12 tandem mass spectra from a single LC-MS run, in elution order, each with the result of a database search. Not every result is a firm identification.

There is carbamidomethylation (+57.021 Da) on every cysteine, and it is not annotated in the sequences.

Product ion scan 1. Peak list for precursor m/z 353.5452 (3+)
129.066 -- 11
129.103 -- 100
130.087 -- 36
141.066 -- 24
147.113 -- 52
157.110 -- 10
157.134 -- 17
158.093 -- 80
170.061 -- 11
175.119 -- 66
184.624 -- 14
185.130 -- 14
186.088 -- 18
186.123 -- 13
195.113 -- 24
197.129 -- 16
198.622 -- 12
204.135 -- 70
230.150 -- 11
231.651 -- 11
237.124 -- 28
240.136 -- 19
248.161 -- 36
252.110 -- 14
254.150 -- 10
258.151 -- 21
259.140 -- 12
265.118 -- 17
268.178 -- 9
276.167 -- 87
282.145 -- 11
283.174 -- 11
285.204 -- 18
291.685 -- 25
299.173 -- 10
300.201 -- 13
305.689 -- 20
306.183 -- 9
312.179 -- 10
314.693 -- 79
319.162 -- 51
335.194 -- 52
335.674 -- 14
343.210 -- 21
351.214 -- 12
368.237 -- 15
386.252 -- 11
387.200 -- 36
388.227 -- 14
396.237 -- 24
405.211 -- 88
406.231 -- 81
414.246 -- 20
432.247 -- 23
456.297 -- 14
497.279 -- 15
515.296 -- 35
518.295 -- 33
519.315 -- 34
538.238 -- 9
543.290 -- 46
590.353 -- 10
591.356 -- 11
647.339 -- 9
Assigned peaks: 147.113 y1; 204.135 y2; 319.162 y3; 432.247 y4; 129.103 b2++; 130.087 y1-NH3; 186.123 y2-H2O; 497.279 b4-NH3
ID: KKQEIIDGK (confidence 90%)
Likely co-fragmented peptide: RKEEIETR [z=3] - 175.119 y1; 276.167 y2; 285.204 b2; 405.211 y3; 414.246 b3; 518.295 y4; 543.290 b4; 647.339 y5

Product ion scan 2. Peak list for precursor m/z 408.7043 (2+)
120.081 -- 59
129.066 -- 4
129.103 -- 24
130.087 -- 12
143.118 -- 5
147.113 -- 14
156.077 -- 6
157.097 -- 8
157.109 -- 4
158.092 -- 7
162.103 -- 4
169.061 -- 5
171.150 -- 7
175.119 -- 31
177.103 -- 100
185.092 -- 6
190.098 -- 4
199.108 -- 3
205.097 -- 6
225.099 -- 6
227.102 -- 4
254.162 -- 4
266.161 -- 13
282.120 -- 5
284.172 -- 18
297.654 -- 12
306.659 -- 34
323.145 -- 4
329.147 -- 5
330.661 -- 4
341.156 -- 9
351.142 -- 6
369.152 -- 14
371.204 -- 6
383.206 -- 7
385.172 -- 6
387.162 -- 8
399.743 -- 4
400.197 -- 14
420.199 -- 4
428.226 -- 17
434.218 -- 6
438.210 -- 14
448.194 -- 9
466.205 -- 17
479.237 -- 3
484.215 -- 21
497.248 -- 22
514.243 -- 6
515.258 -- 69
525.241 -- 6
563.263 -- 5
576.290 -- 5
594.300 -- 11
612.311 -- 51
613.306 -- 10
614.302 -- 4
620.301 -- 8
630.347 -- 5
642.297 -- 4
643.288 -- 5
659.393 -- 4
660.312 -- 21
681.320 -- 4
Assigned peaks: 147.113 y1; 284.172 y2; 371.204 y3; 428.226 y4; 515.258 y5; 612.311 y6; 306.659 y6++; 205.097 b2; 129.103 y1-H2O; 130.087 y1-NH3; 266.161 y2-H2O; 497.248 y5-H2O; 594.300 y6-H2O; 297.654 y6-H2O++; 177.103 a2; 157.097 int PS-CO; 185.092 int PS; 225.099 int SH; 282.120 int GSH; 329.147 int PSGS; 369.152 int SGSH; 466.205 int PSGSH; 120.081 F immonium
ID: GFPSGSHK (confidence 95%)

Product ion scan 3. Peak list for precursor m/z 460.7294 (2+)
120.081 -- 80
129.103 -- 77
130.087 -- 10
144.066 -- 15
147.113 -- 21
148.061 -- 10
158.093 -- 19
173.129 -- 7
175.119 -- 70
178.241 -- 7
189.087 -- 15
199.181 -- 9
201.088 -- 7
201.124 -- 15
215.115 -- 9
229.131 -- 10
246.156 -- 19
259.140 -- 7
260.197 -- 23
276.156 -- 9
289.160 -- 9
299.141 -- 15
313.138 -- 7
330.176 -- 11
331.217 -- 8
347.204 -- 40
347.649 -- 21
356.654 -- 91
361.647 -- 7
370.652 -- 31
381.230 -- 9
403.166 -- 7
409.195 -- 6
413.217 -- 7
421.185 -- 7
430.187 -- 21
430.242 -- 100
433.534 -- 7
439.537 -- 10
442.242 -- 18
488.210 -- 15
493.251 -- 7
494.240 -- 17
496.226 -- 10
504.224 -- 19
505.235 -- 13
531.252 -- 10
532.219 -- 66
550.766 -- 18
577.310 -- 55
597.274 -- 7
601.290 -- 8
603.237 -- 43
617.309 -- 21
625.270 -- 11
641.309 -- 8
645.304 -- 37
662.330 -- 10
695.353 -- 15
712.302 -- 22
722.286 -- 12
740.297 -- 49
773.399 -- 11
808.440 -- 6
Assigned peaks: no assignments
ID: unidentified
Part of the spectrum fits: DTDRDHFM[Oxidation]TAR [z=3] - 175.119 y1; 246.156 y2; 347.204 y3; 488.210 b4; 494.240 y4; 603.237 b5; 641.309 y5; 740.297 b6

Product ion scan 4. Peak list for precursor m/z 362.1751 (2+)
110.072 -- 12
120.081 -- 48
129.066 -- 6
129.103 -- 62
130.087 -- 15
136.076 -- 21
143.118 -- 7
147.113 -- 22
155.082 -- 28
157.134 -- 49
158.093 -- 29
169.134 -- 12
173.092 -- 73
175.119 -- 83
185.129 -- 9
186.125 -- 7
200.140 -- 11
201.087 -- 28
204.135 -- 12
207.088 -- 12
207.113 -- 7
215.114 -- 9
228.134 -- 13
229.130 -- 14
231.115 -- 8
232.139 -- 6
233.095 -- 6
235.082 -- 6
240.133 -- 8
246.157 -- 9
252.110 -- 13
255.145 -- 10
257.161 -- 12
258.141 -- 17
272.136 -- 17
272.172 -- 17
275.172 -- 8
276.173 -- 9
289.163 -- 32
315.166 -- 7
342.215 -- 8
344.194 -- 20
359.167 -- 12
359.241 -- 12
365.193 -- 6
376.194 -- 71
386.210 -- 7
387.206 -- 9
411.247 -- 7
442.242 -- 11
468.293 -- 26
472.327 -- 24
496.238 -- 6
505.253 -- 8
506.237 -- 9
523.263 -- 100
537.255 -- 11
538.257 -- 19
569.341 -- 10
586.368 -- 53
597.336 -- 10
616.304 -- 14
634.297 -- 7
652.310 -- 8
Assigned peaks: 175.119 y1; 232.139 y2; 289.163 y3; 376.194 y4; 523.263 y5; 652.310 y6; 201.087 b2; 158.093 y1-NH3; 215.114 y2-NH3; 272.136 y3-NH3; 359.167 y4-NH3; 505.253 y5-H2O; 506.237 y5-NH3; 634.297 y6-H2O; 173.092 a2; 120.081 F immonium
ID: AEFSGGR (confidence 98%)

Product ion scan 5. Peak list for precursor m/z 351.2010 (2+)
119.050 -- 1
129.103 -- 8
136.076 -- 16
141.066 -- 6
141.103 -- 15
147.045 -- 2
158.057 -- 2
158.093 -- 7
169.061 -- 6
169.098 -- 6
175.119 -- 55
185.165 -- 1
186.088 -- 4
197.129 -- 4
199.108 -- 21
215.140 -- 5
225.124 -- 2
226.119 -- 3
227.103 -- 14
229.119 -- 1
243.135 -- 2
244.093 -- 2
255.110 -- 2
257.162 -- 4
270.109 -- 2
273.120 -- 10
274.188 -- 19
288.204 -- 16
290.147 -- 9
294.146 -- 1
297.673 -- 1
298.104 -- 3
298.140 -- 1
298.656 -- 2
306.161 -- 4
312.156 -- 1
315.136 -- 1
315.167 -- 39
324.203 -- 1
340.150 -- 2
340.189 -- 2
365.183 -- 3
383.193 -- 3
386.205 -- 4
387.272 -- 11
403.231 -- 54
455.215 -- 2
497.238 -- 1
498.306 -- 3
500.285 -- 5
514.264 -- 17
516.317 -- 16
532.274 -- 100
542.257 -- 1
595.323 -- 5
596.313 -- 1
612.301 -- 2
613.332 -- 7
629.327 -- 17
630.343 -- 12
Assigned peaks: 175.119 y1; 274.188 y2; 387.272 y3; 516.317 y4; 186.088 b3; 257.162 y2-NH3; 498.306 y4-H2O; 613.332 y6-NH3; 158.093 a3; 244.093 int GGE
ID: AGGELVR (confidence 55%); else another sequence or form (confidence 45%)

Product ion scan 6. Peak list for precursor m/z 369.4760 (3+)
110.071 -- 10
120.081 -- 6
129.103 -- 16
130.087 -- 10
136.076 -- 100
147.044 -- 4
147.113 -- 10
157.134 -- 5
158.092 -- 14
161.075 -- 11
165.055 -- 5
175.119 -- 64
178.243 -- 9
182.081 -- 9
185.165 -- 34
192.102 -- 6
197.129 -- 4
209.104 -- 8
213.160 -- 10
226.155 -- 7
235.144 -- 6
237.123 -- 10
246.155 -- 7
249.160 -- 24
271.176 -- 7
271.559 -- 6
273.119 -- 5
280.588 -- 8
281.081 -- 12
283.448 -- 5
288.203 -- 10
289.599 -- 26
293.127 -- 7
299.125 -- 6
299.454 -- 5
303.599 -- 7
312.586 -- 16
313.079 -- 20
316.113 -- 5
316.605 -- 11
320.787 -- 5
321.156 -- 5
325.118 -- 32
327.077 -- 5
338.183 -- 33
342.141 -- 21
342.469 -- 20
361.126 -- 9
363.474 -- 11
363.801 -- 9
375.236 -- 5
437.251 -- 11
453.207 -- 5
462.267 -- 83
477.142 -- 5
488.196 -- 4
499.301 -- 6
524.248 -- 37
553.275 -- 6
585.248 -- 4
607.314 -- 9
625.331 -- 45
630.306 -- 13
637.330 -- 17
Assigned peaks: no assignments
ID: no confident match

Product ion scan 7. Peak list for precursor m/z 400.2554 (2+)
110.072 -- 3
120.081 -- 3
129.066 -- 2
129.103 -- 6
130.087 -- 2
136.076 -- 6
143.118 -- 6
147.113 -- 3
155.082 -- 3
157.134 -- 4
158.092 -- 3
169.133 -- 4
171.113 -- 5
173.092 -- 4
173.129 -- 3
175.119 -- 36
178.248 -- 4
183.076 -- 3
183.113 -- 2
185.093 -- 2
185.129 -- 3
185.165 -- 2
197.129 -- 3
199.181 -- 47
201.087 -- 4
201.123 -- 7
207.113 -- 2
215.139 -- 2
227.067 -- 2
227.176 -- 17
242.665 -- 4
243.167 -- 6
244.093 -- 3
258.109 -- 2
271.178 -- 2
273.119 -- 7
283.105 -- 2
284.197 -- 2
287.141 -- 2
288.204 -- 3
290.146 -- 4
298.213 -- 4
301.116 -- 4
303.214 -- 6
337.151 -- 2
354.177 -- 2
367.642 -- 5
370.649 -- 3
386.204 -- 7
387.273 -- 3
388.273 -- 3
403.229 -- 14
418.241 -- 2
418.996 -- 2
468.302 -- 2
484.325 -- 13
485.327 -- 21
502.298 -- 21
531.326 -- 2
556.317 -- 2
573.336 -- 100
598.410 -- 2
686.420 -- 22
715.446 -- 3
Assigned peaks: 175.119 y1; 290.146 y2; 403.229 y3; 502.298 y4; 573.336 y5; 686.420 y6; 227.176 b2; 298.213 b3; 158.092 y1-NH3; 273.119 y2-NH3; 386.204 y3-NH3; 199.181 a2; 143.118 int AV-CO; 157.134 int LA-CO; 171.113 int AV; 185.129 int LA; 284.197 int LAV
ID: LLAVIDR (confidence 95%)

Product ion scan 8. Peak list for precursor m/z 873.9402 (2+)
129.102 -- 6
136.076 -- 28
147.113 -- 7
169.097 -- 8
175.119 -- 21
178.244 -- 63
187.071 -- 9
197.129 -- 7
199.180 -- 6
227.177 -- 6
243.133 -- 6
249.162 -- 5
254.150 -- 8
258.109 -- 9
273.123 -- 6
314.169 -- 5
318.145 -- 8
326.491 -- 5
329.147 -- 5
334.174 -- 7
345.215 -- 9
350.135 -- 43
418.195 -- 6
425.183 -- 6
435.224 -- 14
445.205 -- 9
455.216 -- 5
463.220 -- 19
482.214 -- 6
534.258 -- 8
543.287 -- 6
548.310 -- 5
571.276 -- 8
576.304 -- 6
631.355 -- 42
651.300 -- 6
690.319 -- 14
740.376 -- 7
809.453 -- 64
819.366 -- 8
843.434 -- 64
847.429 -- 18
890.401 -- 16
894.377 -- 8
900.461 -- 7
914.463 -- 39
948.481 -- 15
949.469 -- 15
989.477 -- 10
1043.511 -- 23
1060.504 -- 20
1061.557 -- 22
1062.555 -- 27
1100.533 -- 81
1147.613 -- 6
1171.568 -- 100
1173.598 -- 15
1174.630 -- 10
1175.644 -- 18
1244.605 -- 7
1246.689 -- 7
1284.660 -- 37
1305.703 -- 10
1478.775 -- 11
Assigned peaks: 175.119 y1; 631.355 y6; 843.434 y8; 914.463 y9; 1043.511 y10; 1100.533 y11; 1171.568 y12; 1284.660 y13; 187.071 b2; 350.135 b3; 463.220 b4; 576.304 b5; 445.205 b4-H2O; 435.224 a4; 548.310 a5; 169.097 int AP; 199.180 int LI-CO; 227.177 int LI; 258.109 int AGE; 329.147 int AGEA; 334.174 int GYL; 136.076 Y immonium
ID: EGYLIAGEAPDGSQALR (confidence 99%)

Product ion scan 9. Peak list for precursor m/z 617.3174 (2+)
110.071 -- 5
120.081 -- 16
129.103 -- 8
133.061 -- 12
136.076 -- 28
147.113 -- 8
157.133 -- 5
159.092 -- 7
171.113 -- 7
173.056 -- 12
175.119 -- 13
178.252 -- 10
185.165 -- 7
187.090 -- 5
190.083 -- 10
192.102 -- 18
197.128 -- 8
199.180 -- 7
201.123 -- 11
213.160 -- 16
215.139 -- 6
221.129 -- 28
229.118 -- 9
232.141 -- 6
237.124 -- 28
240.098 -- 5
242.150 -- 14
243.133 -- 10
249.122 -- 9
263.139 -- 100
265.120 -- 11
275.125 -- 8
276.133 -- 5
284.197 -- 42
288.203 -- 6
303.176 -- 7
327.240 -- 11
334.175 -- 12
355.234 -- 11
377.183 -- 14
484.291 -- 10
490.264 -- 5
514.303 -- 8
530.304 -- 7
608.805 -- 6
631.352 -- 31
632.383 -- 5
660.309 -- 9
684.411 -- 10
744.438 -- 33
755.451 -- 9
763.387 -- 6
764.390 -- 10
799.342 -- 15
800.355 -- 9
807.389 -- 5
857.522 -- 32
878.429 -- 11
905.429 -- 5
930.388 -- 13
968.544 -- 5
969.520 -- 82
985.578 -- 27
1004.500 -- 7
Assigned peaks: no assignments
ID: not identified

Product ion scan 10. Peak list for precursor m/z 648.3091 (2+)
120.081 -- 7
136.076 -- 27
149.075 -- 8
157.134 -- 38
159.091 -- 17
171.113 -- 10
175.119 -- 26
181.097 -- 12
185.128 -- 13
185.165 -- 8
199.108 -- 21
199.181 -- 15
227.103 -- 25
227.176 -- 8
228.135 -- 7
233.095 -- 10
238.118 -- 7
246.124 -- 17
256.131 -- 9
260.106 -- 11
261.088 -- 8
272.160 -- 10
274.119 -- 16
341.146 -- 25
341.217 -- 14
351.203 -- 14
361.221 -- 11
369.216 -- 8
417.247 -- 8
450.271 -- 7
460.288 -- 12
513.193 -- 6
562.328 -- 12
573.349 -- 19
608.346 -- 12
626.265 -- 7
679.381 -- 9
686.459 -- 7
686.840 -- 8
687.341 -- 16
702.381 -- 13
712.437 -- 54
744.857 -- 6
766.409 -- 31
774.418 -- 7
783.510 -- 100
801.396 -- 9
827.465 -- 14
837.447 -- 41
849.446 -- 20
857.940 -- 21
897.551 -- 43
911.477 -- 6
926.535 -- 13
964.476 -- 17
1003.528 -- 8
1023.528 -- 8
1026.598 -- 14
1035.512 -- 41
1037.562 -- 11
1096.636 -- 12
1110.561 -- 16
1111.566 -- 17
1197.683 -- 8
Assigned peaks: no assignments
ID: none found
Part of the spectrum fits: MQADFEGVLER [z=2] - 175.119 y1; 260.106 b2; 417.247 y3; 702.381 y6; 849.446 y7; 964.476 y8; 1035.512 y9

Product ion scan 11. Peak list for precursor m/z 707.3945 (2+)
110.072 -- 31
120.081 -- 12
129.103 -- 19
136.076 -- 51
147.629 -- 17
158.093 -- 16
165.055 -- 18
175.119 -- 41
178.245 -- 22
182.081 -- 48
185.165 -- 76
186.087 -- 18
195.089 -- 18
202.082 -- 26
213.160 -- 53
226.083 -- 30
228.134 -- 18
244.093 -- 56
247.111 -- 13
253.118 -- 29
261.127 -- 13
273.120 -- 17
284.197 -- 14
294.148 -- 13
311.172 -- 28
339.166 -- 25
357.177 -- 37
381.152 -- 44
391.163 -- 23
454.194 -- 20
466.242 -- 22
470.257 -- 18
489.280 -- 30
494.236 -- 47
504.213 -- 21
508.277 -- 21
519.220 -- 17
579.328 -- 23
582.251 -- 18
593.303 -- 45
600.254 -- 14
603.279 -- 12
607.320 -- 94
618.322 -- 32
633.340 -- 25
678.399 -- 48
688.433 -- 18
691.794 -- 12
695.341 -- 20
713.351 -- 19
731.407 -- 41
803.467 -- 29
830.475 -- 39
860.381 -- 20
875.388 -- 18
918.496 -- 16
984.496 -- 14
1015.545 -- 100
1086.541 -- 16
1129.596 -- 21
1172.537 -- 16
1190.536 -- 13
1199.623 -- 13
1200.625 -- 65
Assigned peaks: no assignments
ID: no confident match
Part of the spectrum fits: VIANPDDSLSLLR [z=2] - 175.119 y1; 213.160 b2; 284.197 b3; 688.433 y6; 803.467 y7; 1015.545 y9; 1200.625 y11

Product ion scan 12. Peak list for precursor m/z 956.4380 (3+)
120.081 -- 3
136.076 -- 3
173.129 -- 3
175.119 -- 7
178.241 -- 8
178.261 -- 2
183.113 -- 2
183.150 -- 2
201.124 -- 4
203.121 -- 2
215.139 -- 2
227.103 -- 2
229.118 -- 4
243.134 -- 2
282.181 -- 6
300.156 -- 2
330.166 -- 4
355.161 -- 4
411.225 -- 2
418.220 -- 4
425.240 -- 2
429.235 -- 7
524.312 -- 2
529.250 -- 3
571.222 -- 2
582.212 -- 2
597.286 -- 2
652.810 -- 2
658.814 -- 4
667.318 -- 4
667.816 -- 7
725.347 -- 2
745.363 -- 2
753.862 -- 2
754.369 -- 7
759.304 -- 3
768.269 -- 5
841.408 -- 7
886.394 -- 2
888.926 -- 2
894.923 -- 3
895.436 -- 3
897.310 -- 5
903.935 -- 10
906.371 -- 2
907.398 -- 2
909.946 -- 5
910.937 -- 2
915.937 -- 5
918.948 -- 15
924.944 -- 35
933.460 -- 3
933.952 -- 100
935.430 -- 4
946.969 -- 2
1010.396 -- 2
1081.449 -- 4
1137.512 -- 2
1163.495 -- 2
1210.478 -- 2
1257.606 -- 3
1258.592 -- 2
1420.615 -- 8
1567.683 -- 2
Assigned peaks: 582.212 y4; 768.269 y6; 897.310 y7; 1010.396 y8; 1081.449 y9; 1210.478 y10; 1420.615 y12; 1567.683 y13; 1163.495 y20++; 201.124 b2; 429.235 b4; 183.113 b2-H2O; 282.181 b3-H2O; 411.225 b4-H2O; 524.312 b5-H2O; 173.129 a2; 120.081 F immonium
ID: VTVEIPEQGSMEFPLEAIEGECHEH (confidence 90%)

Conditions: Species: Moorella thermoacetica ATCC 39073. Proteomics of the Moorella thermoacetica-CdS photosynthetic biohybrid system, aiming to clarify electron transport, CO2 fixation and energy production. Conditions of this sample: strain: ATCC 39073. The digest was prepared with trypsin. Fragment spectra were generated by HCD and measured on Orbitrap Fusion Lumos.